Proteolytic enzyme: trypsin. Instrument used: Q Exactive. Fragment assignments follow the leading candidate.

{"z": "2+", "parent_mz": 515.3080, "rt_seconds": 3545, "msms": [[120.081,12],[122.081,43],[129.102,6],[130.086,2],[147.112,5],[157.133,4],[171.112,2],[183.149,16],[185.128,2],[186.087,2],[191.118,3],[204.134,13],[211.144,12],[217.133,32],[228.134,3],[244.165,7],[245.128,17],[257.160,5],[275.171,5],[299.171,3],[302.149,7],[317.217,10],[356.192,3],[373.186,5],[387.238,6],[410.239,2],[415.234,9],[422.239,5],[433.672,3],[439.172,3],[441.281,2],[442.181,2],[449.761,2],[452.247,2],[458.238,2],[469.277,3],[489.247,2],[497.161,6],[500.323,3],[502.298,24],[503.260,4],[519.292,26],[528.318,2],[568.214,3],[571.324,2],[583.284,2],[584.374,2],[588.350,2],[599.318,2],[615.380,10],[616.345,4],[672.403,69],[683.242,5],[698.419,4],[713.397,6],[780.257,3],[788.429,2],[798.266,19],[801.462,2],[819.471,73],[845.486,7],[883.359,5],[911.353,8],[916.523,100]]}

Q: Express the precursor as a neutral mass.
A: Neutral mass: 1028.601 Da; formula: (m/z − 1.00728) × 2.

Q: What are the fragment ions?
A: 147.112 y1+ +K; 204.134 y2+ +G; 317.217 y3+ +I; 502.298 y5+ +GQ; 615.380 y6+ +I; 672.403 y7+ +G; 819.471 y8+ +F; 410.239 y8++; 916.523 y9+ +P; 211.144 b2+ +LP; 415.234 b4+ +FG; 528.318 b5+ +I; 713.397 b7+ +GQ; 129.102 y1-H2O+; 130.086 y1-NH3+; 183.149 a2+; 387.238 a4+; 500.323 a5+; 171.112 int GI; 186.087 int GQ; 217.133 int PF-CO; 228.134 int GIG; 245.128 int PF; 299.171 int IGQ; 302.149 int PFG; 356.192 int GIGQ; 120.081 immonium F

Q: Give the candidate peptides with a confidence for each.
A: LPFGIGQIGK (near certain)

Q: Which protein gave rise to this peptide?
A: Glycine--tRNA ligase (glyQS, P67034), residues 194 to 203.